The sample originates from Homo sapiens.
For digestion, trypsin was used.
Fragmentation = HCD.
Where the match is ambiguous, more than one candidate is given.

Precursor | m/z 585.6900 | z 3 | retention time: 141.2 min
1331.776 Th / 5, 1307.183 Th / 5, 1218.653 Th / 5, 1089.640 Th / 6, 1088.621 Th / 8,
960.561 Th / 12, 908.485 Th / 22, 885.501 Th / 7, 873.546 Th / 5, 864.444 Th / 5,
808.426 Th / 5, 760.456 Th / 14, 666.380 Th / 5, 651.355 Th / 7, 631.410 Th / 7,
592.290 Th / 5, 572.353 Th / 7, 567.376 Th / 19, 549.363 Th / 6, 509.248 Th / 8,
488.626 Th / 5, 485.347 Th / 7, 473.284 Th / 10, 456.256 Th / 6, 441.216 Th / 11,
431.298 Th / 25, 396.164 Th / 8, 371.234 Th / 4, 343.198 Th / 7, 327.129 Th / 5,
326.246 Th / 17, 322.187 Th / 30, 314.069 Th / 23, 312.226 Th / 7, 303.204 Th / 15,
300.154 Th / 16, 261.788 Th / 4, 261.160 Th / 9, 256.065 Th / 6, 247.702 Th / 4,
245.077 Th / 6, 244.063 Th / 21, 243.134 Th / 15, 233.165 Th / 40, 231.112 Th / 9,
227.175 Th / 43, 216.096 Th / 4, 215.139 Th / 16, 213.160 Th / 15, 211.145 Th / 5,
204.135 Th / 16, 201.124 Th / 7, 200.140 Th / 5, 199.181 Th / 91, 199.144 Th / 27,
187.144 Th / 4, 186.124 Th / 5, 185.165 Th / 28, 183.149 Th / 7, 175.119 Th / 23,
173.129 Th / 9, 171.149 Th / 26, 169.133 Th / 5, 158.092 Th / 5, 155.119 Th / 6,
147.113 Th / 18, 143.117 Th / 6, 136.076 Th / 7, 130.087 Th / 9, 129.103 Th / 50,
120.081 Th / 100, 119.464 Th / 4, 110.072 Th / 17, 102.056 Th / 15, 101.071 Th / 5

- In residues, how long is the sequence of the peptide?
  17 residues.

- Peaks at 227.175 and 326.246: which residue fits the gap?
  Observed 99.071, residue mass 99.068, matched to valine (V).

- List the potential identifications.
  LIVVLEGASLETVKVGK
Probability: 99%
Alternative assignments: n/a

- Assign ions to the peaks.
  102.056 imm E, 129.103 y1-H2O, 130.087 y1-NH3, 147.113 y1, 186.124 y2-H2O, 199.181 a2, 204.135 y2, 216.096 internal GAS, 227.175 b2, 300.154 internal LEG, 303.204 y3, 312.226 internal IVV, 326.246 b3, 431.298 y4, 631.410 y6, 760.456 y7, 873.546 y8, 960.561 y9, 1088.621 y11

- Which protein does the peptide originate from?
  Ribosomal RNA small subunit methyltransferase NEP1 (EMG1, Q92979), residues 43 to 59.

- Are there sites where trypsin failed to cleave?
  The missed-cleavage count is 1, with no cut after K14.

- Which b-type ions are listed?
  b2 and b3.

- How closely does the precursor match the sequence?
  theoretical_mz=585.6924; error=-4.1 ppm.